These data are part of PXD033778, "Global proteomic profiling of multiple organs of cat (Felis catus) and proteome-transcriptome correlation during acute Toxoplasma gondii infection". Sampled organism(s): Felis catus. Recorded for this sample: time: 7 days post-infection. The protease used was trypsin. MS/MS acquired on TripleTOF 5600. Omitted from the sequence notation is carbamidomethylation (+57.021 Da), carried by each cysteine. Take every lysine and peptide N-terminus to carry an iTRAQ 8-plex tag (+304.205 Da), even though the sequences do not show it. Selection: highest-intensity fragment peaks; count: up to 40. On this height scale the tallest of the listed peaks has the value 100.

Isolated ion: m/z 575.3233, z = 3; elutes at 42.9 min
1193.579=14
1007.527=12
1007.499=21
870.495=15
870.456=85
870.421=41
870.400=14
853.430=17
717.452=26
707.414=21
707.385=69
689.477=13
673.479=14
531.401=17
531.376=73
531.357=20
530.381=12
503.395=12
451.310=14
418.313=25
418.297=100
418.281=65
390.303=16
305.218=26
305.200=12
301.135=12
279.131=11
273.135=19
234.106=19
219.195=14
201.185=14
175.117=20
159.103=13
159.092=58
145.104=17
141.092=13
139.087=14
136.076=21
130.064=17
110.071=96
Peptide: LIWHYGFQSLR [99%]
PTMs: only the fixed ones
Bonds covered: 6 of 10
Source protein: Prenylcysteine oxidase 1 (PCYOX1, A0ABI7X930)
Order taken from the database: G6-L10
Labelled peaks: 110.07 (H immonium), 136.08 (Y immonium), 159.09 (W immonium), 175.12 (y1), 390.30 (a1), 418.30 (b1), 503.40 (a2), 531.38 (b2), 689.48 (a3), 707.39 (y6), 717.45 (b3), 853.43 (y7-17), 870.46 (y7), 1007.50 (y8), 1193.58 (y9)